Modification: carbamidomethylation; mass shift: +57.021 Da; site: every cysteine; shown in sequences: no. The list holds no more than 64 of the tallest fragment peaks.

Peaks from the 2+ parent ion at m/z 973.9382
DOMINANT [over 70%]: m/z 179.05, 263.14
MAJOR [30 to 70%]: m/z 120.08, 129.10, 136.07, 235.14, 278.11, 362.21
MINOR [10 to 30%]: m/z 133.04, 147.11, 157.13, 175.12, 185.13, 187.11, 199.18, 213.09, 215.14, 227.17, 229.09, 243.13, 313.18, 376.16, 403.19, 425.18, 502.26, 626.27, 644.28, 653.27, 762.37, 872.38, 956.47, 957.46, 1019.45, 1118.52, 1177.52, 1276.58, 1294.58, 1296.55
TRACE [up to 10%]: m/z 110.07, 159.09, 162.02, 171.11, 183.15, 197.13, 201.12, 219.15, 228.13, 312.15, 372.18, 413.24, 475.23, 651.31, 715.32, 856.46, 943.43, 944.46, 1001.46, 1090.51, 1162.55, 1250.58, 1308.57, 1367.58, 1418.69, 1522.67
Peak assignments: 179.05 -> y1, 278.11 -> y2, 425.18 -> y3, 653.27 -> y5, 1296.55 -> y11, 1367.58 -> y12, 263.14 -> b2, 362.21 -> b3, 651.31 -> b6, 1294.58 -> b12, 1522.67 -> b14, 475.23 -> b4-H2O, 1276.58 -> b12-H2O, 235.14 -> a2, 313.18 -> internal-PSK, 376.16 -> internal-PMF, 644.28 -> internal-PSKDDT, 120.08 -> imm. F, 133.04 -> imm. C(cam), 136.07 -> imm. Y
Call: YVVMSAPSKDDTPMFVC
P(correct): 99%
Precursor error: -0.3 ppm
Explained intensity: 55%
Cleavages seen: 8 of 16
Precursor neutral mass: 1945.862 Da
Specificity: one end was not made by the enzyme
Residues whose order the peaks leave open: Y1-V2, M4-S5, P7-T12, P13-M14

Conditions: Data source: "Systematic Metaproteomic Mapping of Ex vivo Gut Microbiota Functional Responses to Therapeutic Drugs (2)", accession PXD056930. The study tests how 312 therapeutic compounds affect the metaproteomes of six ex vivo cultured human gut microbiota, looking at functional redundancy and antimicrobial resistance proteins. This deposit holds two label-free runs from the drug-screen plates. Recorded for this sample: organism: human gut metagenome; material: feces (ex vivo cultured gut microbiota). Digestion enzyme: trypsin. The peptide ions were fragmented by HCD; the mass spectrometer was Orbitrap Exploris 480.